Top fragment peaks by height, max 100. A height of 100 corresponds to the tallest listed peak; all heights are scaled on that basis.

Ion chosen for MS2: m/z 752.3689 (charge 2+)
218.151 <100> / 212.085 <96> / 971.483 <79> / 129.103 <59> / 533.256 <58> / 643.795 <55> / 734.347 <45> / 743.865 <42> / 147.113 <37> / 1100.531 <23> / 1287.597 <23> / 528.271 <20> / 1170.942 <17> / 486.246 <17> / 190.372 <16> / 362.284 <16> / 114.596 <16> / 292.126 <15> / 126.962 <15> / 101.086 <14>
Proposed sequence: RLEEAKEN[+0.9840]EADAK [85%]
Mods: deamidation on N8
Calculated monoisotopic mass: 1502.7213 Da
Precursor mass error: +1.3 ppm
Share of listed intensity explained: 64%
Bond coverage: 5 of 12
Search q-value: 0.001
Organism: Bacillus subtilis
Order not fixed by the main ion series: R1-E4, A5-N8, A10-D11
Explained peaks: 147.113 -> y1, 218.151 -> y2, 533.256 -> y5, 528.271 -> b4, 971.483 -> b8, 486.246 -> b8++, 1100.531 -> b9, 643.795 -> b11++, 129.103 -> y1-H2O, 743.865 -> parent-NH3++

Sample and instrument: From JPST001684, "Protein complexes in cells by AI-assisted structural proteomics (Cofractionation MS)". Biological source: Bacillus subtilis subsp. subtilis str. 168. Recorded for this sample: strain: 168. Peptides were produced with trypsin as the protease. The mass spectrometer used for acquisition was Q Exactive.